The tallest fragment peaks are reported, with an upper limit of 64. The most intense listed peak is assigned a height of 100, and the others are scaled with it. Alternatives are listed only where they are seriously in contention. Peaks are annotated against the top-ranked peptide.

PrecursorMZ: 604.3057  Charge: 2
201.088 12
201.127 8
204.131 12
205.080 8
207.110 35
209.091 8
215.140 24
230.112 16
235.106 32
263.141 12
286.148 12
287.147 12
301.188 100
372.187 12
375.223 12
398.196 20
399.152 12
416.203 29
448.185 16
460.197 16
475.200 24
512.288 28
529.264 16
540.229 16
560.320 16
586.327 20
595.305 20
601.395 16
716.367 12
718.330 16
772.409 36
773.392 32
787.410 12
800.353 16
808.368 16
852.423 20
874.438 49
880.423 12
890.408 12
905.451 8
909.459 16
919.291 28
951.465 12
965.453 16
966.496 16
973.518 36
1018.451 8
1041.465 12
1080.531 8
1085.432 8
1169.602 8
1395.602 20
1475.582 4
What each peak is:
204.131,y2+ +GK
301.188,y3+ +P
716.367,y7+
787.410,y8+ +A
874.438,y9+ +S
973.518,y10+ +V
235.106,b2+ +AY
808.368,b8+
286.148,y6-NH3++
890.408,b9-NH3+
207.110,a2+
595.305,precursor-H2O++
Proposed peptide: AYVSAQMGVPGK
Certainty: strong
Chemical formula: C53H86N14O16S
Error: -8.1 ppm
Explained intensity: 35%
Bonds covered: 7 of 11
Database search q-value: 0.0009
Species: Oncorhynchus mykiss
Order not shown by the fragments: A1-Y2, Q6-G8, G11-K12

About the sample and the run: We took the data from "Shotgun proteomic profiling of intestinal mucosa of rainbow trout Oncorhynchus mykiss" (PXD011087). Sample organism: Oncorhynchus mykiss. Sample conditions: material: posterior intestinal mucosa; treatment: Yersinia ruckeri biotype 2 (A7959-11) bath exposure; time: 3 days post exposure; extract: FASP tryptic digest. The proteins underwent trypsin digestion. Acquired on TripleTOF 5600.